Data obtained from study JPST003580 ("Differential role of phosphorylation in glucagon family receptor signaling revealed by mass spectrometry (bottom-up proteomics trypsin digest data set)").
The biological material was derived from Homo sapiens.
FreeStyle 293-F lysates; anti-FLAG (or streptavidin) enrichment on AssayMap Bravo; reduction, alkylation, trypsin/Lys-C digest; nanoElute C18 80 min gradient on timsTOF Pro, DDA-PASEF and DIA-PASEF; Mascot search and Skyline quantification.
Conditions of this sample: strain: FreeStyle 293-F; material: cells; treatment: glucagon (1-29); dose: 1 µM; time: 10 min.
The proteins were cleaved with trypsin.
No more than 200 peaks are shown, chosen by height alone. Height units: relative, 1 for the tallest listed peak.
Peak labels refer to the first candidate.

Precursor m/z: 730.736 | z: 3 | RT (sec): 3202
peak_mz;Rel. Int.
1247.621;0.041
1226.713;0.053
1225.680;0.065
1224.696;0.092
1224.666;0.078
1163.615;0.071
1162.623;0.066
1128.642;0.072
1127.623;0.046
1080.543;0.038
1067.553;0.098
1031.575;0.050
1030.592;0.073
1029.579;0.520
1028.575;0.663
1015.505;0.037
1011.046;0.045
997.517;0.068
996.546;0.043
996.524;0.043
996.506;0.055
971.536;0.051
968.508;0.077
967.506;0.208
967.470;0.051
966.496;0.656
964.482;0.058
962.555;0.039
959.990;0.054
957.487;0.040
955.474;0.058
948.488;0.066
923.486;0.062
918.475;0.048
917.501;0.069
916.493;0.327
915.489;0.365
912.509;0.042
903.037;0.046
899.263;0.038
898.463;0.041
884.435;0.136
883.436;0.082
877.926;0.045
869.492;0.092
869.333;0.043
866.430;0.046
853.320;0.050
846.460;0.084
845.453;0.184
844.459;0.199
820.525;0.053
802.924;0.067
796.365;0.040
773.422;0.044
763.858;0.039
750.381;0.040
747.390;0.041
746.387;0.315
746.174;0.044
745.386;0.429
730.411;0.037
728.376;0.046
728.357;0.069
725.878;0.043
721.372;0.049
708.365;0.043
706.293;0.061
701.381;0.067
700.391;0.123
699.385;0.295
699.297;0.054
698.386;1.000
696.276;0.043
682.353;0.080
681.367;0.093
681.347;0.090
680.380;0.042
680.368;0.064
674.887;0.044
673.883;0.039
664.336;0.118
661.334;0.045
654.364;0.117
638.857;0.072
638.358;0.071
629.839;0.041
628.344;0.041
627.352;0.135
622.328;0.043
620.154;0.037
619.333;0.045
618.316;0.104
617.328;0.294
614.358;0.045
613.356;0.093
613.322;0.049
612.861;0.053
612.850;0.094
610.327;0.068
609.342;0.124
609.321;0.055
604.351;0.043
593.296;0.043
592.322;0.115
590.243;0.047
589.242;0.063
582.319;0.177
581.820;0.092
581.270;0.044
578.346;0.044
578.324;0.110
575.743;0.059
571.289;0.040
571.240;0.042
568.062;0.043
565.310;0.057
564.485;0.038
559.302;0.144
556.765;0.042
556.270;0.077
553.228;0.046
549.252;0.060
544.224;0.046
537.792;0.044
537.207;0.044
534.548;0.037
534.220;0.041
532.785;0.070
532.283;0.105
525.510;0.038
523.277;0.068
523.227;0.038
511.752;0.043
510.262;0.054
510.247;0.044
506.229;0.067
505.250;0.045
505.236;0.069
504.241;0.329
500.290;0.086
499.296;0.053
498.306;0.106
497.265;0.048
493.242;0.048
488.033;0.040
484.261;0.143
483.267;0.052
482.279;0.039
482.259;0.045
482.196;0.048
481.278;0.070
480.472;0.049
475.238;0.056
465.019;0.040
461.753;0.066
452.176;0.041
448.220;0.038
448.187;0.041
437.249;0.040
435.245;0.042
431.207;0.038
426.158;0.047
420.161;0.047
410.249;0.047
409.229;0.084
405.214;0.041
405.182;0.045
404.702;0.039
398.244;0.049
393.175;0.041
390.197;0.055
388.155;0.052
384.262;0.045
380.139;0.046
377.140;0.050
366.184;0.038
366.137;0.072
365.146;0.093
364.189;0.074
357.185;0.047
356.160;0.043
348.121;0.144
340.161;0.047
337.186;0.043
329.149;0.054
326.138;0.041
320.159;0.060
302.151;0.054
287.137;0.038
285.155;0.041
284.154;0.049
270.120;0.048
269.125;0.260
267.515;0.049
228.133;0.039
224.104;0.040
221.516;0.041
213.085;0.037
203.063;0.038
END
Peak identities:
m/z 390.20: y3
m/z 504.24: y4
m/z 617.33: y5
m/z 745.39: y6
m/z 844.46: y7
m/z 915.49: y8
m/z 1028.58: y9
m/z 1224.70: y11
m/z 612.85: y11^2
m/z 228.13: b2
m/z 398.24: b4
m/z 499.30: b5
m/z 627.35: b6
m/z 698.39: b7
m/z 966.50: b10
m/z 1162.62: b12
m/z 728.36: y6-NH3
m/z 364.19: y6-H2O^2
m/z 898.46: y8-NH3
m/z 773.42: y15-H2O^2
m/z 481.28: b5-H2O
m/z 609.34: b6-H2O
m/z 610.33: b6-NH3
m/z 680.37: b7-H2O
m/z 681.35: b7-NH3
m/z 948.49: b10-H2O
m/z 269.13: internal-PGN
m/z 340.16: internal-APGN
m/z 482.28: b5-H2O M+1
m/z 613.36: y11^2 M+1
m/z 682.35: b7-NH3 M+1
m/z 699.39: b7 M+1
m/z 700.39: b7 M+2
m/z 746.39: y6 M+1
m/z 747.39: y6 M+2
m/z 916.49: y8 M+1
m/z 917.50: y8 M+2
m/z 967.51: b10 M+1
m/z 968.51: b10 M+2
m/z 1029.58: y9 M+1
Ranking:
1. (cam)-LGGLTQAPGNPVLAVQINQDK 40%
Measured neutral mass: 2189.186 Da